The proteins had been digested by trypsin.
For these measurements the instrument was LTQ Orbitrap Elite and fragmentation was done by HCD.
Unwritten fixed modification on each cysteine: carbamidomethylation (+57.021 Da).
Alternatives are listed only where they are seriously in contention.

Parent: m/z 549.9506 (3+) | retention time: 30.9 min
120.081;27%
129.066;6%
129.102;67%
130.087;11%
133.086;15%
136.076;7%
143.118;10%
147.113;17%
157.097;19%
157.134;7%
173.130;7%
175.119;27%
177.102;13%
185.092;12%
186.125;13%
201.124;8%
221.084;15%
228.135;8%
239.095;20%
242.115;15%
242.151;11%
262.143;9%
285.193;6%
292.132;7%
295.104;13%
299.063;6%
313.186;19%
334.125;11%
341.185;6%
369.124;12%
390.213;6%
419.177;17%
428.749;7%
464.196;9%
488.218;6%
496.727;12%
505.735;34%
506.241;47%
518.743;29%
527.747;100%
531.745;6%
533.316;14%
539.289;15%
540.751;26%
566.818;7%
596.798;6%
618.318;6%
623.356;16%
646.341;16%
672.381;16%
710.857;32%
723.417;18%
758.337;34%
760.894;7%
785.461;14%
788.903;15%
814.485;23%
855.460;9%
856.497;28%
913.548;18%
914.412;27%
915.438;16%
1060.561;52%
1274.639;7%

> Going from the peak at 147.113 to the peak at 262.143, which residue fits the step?
The match is aspartate (D): gap 115.030, residue mass 115.027.

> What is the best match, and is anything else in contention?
{"AGVEVDERGFINVDK": "very high"}

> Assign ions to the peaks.
147.11 (y1); 262.14 (y2); 539.29 (y9++); 596.80 (y10++); 646.34 (y11++); 710.86 (y12++); 788.90 (y14++); 129.07 (b2); 228.14 (b3); 129.10 (y1-H2O); 130.09 (y1-NH3); 1274.64 (y11-NH3); 120.08 (immonium F)